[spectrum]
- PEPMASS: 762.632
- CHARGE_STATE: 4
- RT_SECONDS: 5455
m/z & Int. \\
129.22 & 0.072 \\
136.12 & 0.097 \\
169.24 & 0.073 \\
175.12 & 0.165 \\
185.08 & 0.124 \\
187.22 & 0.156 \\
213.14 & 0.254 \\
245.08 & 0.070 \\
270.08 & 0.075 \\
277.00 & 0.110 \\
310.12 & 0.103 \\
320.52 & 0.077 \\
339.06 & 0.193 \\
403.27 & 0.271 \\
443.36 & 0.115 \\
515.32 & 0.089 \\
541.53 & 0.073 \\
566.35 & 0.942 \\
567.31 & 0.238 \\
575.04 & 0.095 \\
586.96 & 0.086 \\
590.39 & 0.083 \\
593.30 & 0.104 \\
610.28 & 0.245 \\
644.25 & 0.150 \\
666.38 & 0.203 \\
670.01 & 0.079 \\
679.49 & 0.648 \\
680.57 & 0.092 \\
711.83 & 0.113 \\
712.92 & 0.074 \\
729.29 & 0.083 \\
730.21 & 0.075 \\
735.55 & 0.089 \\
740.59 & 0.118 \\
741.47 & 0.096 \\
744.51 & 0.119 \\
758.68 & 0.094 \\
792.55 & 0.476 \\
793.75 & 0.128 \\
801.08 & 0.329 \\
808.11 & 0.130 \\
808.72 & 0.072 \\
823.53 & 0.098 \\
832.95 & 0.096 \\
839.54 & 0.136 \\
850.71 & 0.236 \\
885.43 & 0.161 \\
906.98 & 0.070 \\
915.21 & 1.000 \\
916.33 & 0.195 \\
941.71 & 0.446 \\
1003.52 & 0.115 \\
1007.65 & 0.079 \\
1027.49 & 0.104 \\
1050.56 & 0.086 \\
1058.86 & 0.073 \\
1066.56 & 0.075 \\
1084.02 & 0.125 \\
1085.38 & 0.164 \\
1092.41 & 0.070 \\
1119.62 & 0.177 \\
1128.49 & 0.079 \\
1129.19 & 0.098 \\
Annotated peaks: y1 +R = 175.12; y3 +ID = 403.27; y4 +Y = 566.35; y5 +L = 679.49; y6 +L = 792.55; b13 2+ = 801.08; b14 2+ +V = 850.71; b15 2+ +E = 915.21; b19 3+ = 729.29; b20 2+ +A = 1128.49; b19-H2O 2+ = 1084.02; b20-H2O 2+ = 1119.62; a2 = 187.22; imm Y = 136.12; y4 isotope = 567.31; y5 isotope = 680.57; y6 isotope = 793.75
Rank 1: TLYDKIWDDHVVDVEPDGSALLYIDR
Estimated probability: 90%
Modified residues: none; Formula: C138H207N33O45; Share of listed intensity explained: 49%; Cleavages seen: 9 of 25; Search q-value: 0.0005; From protein: 3-isopropylmalate dehydratase large subunit (leuC, B7KRK4); Protein's organism: Methylorubrum extorquens; Residues whose order the peaks leave open: T1-D13, P16-S19, I24-D25

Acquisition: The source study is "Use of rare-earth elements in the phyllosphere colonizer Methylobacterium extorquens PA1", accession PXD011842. Sampled organism(s): Methylorubrum extorquens PA1. Sample conditions: strain: PA1; material: bacterial cells. Peptides were generated by digestion with trypsin. Spectra from Orbitrap Fusion, fragmentation method HCD. Expect fragment mass errors of up to 0.5 m/z.